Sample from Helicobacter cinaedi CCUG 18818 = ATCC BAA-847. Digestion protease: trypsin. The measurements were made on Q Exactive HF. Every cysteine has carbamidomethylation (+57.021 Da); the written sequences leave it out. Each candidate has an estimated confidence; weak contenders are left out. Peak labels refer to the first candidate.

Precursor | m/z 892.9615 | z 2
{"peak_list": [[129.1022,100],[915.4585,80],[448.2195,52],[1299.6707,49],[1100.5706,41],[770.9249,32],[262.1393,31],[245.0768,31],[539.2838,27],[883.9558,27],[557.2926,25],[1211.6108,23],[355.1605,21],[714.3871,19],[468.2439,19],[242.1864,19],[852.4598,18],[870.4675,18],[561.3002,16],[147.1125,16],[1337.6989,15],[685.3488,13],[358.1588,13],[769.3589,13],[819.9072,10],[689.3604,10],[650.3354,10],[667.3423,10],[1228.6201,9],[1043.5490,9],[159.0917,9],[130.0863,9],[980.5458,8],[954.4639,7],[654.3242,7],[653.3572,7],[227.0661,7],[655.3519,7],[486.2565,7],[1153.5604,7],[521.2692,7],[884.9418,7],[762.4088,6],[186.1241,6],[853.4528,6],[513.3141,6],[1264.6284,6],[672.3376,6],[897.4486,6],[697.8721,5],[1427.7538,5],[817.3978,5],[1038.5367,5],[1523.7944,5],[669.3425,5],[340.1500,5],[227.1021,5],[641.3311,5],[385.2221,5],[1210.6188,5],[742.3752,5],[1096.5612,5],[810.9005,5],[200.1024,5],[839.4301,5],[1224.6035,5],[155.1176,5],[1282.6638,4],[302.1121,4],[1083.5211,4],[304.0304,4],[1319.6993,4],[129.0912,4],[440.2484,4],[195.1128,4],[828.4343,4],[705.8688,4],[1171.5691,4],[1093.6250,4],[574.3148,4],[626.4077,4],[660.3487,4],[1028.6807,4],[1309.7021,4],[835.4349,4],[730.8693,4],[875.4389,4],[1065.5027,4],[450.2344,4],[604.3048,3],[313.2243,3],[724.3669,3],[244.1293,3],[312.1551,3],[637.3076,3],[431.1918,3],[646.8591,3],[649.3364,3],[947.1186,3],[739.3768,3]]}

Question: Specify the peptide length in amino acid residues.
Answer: Residues: 15.

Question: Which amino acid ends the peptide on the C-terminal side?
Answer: That is lysine (K).

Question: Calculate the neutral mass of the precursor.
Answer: 1783.908 Da = 2 × (m/z − 1.00728).

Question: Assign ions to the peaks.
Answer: 147.1125: y1 +K, 262.1393: y2 +D, 448.2195: y3 +W, 561.3002: y4 +I, 689.3604: y5 +Q, 915.4585: y7 +PE, 1043.5490: y8 +K, 1100.5706: y9 +G, 1228.6201: y10 +Q, 1299.6707: y11 +A, 650.3354: y11^2+, 1427.7538: y12 +K, 714.3871: y12^2+, 770.9249: y13^2+ +L, 828.4343: y14^2+ +D, 245.0768: b2 +ED, 358.1588: b3 +L, 486.2565: b4 +K, 557.2926: b5 +A, 685.3488: b6 +Q, 742.3752: b7 +G, 870.4675: b8 +K, 1096.5612: b10 +PE, 1224.6035: b11 +Q, 1337.6989: b12 +I, 1523.7944: b13 +W, 762.4088: b13^2+, 819.9072: b14^2+ +D, 129.1022: y1-H2O, 130.0863: y1-NH3, 244.1293: y2-H2O, 431.1918: y3-NH3, 672.3376: y5-NH3, 897.4486: y7-H2O, 1210.6188: y10-H2O, 1211.6108: y10-NH3, 1282.6638: y11-NH3, 641.3311: y11-H2O^2+, 705.8688: y12-NH3^2+, 227.0661: b2-H2O, 340.1500: b3-H2O, 468.2439: b4-H2O, 539.2838: b5-H2O, 667.3423: b6-H2O, 724.3669: b7-H2O, 852.4598: b8-H2O, 853.4528: b8-NH3, 604.3048: b11-NH3^2+, 1319.6993: b12-H2O, 660.3487: b12-H2O^2+, 810.9005: b14-H2O^2+, 1309.7021: a12, 883.9558: precursor-H2O^2+, 186.1241: int GK, 200.1024: int AQ, 227.1021: int PE, 242.1864: int LK, 302.1121: int WD, 313.2243: int LKA, 355.1605: int PEQ, 654.3242: int PEQIW, 159.0917: immonium W

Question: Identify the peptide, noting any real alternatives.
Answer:
  EDLKAQGKPEQIWDK (secure, 99%)

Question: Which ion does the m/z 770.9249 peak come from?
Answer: m/z 770.9249: y13^2+, the last 13 residues (LKAQGKPEQIWDK), charge 2+.